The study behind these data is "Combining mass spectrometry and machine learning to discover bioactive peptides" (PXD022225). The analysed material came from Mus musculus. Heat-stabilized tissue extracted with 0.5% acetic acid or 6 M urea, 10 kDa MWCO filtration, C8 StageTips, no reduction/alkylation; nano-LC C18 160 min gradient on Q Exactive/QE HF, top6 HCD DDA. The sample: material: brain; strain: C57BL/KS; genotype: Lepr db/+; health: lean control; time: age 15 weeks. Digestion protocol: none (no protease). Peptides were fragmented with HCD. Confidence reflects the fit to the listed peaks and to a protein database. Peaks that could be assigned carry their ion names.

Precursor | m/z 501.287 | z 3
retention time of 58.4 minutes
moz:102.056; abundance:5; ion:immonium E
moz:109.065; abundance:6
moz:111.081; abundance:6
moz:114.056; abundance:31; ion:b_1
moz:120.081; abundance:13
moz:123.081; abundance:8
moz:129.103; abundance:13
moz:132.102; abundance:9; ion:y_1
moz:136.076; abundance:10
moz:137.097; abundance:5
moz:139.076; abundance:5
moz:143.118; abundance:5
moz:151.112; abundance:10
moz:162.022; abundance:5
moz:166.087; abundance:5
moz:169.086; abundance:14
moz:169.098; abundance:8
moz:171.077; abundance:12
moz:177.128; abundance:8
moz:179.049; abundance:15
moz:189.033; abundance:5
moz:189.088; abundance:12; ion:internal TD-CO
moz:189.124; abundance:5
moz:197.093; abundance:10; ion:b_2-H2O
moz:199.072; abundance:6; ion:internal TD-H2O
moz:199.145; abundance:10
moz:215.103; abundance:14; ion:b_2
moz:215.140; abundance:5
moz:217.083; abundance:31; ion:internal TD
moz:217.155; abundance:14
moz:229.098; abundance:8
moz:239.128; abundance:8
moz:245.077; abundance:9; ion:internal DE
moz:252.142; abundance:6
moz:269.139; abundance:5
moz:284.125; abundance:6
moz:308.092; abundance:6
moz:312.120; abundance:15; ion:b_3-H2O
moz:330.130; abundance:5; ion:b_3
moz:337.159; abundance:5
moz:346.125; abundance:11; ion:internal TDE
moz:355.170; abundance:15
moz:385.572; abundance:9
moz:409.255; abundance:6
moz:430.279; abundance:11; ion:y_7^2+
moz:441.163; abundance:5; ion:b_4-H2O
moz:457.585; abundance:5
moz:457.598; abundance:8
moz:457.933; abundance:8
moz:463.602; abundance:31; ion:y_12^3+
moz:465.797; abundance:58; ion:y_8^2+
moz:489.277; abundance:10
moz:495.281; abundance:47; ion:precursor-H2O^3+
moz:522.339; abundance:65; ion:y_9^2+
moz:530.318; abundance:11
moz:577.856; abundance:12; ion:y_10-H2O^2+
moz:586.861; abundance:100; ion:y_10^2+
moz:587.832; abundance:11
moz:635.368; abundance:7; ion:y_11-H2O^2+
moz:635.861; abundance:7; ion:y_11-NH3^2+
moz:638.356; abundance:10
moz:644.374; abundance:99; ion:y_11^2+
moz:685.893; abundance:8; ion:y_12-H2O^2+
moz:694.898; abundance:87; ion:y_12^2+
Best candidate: (+42.01)-ATDELASKLSRRL (confidence 0.99)
Explained intensity: 68%
Bond coverage: 7 of 12
Species: Mus musculus
Order not shown by the fragments: S7-R12